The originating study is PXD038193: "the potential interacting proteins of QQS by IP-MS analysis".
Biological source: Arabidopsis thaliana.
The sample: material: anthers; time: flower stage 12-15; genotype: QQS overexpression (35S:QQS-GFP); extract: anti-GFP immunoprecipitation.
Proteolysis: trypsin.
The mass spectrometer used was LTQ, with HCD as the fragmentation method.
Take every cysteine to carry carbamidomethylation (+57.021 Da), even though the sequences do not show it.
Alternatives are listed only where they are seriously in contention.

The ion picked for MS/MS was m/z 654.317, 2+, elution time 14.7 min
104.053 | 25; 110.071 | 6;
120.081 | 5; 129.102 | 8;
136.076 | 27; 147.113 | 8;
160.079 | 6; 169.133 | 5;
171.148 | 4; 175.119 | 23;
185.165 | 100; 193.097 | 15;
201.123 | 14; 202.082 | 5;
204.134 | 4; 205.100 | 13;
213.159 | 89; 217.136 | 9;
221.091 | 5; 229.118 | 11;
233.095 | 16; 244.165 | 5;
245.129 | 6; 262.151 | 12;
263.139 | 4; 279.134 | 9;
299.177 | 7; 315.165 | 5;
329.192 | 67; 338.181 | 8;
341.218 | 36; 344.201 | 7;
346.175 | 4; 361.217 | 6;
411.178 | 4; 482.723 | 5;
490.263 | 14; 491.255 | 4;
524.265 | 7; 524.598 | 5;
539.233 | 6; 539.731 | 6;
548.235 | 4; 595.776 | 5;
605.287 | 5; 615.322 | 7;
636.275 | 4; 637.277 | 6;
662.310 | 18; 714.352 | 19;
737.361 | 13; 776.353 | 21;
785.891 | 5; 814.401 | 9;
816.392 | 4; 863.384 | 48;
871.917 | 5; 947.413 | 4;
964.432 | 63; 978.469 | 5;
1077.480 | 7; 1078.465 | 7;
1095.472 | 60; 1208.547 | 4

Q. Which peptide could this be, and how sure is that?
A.
#1 VLMTSNGDEVSR: high, 99%

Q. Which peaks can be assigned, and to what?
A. 104.053 (Imm-M) | 175.119 (y1) | 185.165 (a2) | 201.123 (internal-EV-CO) | 202.082 (internal-SN) | 205.100 (internal-MT-CO) | 213.159 (b2) | 229.118 (internal-EV) | 233.095 (internal-MT) | 262.151 (y2) | 344.201 (b3) | 361.217 (y3) | 482.723 (y9^2) | 490.263 (y4) | 539.233 (y10-H2O^2) | 539.731 (y10-NH3^2) | 548.235 (y10^2) | 595.776 (y11-H2O^2) | 605.287 (y5) | 662.310 (y6) | 776.353 (y7) | 863.384 (y8) | 947.413 (b9) | 964.432 (y9) | 1095.472 (y10) | 1208.547 (y11)

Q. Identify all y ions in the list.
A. y1, y2, y3, y4, y5, y6, y7, y8, y9, y10 and y11.

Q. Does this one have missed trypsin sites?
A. No missed sites.

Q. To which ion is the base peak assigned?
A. The signal at m/z 185.165 is annotated a2: the first 2 residues (VL), charge 1+, minus CO.